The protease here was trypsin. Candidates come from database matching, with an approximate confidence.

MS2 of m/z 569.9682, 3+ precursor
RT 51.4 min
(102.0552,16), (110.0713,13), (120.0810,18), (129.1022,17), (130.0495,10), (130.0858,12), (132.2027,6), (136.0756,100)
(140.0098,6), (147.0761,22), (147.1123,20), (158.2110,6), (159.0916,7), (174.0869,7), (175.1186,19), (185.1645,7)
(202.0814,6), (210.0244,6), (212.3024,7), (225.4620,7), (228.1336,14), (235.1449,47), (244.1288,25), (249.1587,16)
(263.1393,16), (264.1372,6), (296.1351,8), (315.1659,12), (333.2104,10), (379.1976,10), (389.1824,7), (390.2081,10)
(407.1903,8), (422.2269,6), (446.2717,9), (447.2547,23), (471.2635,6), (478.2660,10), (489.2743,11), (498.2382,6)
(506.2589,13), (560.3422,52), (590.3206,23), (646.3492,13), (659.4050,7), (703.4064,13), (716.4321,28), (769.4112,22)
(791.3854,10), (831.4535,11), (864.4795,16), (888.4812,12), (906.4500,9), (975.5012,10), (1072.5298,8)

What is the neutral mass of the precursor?
With 1.00728 as the proton mass, (m/z − 1.00728) × 3 = 1706.883 Da.

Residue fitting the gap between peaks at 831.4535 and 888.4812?
The match is glycine (G): gap 57.0277, residue mass 57.0215.

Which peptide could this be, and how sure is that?
- VYSGVLNSGDGVINSVK | 99%

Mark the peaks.
129.1022: y1-H2O; 130.0858: y1-NH3; 136.0756: Imm-Y; 147.1123: y1; 174.0869: int NS-CO; 202.0814: int NS; 228.1336: int LN; 235.1449: a2; 244.1288: int SGV; 263.1393: b2; 315.1659: int LNS; 333.2104: y3; 379.1976: a4; 389.1824: b4-H2O; 407.1903: b4; 447.2547: y4; 478.2660: a5; 506.2589: b5; 560.3422: y5; 659.4050: y6; 716.4321: y7; 831.4535: y8; 888.4812: y9; 975.5012: y10; 1072.5298: y11-NH3